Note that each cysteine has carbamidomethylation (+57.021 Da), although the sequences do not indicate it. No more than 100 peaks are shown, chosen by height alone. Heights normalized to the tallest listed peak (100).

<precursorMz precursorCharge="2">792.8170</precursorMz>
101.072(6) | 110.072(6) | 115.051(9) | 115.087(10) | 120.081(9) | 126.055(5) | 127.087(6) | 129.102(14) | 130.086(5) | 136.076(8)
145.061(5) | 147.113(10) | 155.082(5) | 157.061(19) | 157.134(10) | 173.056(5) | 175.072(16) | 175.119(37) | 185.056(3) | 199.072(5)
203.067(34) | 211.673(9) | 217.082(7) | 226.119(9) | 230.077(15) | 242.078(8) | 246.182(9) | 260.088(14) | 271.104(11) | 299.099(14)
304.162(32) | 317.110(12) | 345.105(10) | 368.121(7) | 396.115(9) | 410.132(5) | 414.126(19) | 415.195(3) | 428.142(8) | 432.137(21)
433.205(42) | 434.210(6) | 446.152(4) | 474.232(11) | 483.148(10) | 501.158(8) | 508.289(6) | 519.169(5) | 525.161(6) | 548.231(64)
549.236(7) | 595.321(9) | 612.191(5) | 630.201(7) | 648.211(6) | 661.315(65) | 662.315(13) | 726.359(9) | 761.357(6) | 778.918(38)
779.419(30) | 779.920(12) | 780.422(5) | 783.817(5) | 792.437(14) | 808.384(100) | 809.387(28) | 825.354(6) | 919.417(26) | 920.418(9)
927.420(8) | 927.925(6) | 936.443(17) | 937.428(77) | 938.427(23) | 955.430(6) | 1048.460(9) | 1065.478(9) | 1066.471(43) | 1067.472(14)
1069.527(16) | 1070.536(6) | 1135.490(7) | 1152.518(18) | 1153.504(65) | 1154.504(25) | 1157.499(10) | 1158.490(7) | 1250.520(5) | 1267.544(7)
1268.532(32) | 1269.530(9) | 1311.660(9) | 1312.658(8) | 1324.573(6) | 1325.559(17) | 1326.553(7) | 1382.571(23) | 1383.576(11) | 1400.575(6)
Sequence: SDGGDSEQ[Deamidated]FIDEER
Probability: 80%
Alternative assignments: SDGGDSEQ[Deamidated]FLDEER - 10%
Peak labels, taking the likeliest candidate: {"115.051": "int GG", "120.081": "imm F", "145.061": "int DG-CO", "173.056": "int DG", "175.072": "a2", "175.119": "y1", "185.056": "b2-H2O", "199.072": "int SE-H2O", "203.067": "b2", "217.082": "int SE", "230.077": "int DGG", "242.078": "b3-H2O", "260.088": "b3", "299.099": "b4-H2O", "304.162": "y2", "317.110": "b4", "345.105": "int DGGD", "414.126": "b5-H2O", "415.195": "y3-H2O", "432.137": "b5", "433.205": "y3", "434.210": "y3 13C", "501.158": "b6-H2O", "519.169": "b6", "548.231": "y4", "549.236": "y4 13C", "630.201": "b7-H2O", "648.211": "b7", "661.315": "y5", "662.315": "y5 13C", "783.817": "precursor-H2O^2", "808.384": "y6", "809.387": "y6 13C", "919.417": "y7-H2O", "920.418": "y7-H2O 13C", "937.428": "y7", "938.427": "y7 13C", "1048.460": "y8-H2O", "1066.471": "y8", "1067.472": "y8 13C", "1135.490": "y9-H2O", "1153.504": "y9", "1154.504": "y9 13C", "1250.520": "y10-H2O", "1268.532": "y10", "1269.530": "y10 13C", "1325.559": "y11", "1326.553": "y11 13C", "1382.571": "y12", "1383.576": "y12 13C"}

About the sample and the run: The sample is from Homo sapiens. Spectra were acquired by HCD fragmentation.